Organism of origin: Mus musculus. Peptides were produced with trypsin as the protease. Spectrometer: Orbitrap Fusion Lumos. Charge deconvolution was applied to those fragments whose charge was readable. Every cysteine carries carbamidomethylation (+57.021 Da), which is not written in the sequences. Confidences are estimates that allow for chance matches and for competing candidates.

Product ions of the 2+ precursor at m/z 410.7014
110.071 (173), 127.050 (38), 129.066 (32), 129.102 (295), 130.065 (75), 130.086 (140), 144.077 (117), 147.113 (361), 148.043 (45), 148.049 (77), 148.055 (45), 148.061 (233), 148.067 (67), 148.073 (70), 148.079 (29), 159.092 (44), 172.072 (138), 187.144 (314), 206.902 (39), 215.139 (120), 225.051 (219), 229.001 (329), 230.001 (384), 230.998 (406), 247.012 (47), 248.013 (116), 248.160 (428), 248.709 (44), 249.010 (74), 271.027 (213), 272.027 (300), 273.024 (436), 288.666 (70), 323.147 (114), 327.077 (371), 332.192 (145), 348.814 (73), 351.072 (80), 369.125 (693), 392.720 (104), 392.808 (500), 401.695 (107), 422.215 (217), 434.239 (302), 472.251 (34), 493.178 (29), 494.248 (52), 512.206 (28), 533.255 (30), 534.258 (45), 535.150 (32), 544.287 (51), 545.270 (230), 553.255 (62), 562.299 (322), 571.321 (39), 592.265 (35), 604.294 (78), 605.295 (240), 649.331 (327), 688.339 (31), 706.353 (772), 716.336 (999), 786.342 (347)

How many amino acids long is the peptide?
It has 7 residues.

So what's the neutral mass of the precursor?
819.388 Da, calculated as (m/z − 1.00728) × 2.

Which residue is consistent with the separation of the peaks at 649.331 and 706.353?
gap=57.022; residue=glycine (G); residue mass=57.021

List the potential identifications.
NGSQWTK (prob. 0.99)

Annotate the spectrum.
y1-H2O: 129.102
y1-NH3: 130.086
a2: 144.077
y1: 147.113
imm W: 159.092
b2: 172.072
y2: 248.160
precursor-H2O 2+: 401.695
y3: 434.239
y4-H2O: 544.287
y4-NH3: 545.270
y4: 562.299
y5: 649.331
y6-H2O: 688.339
y6: 706.353

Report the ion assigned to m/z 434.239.
m/z 434.239 is identified as y3, representing the last 3 residues (WTK), charge 1+.

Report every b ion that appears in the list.
b2.

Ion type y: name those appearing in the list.
y1, y2, y3, y4, y5 and y6.

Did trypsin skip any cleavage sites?
Missed cleavages: none.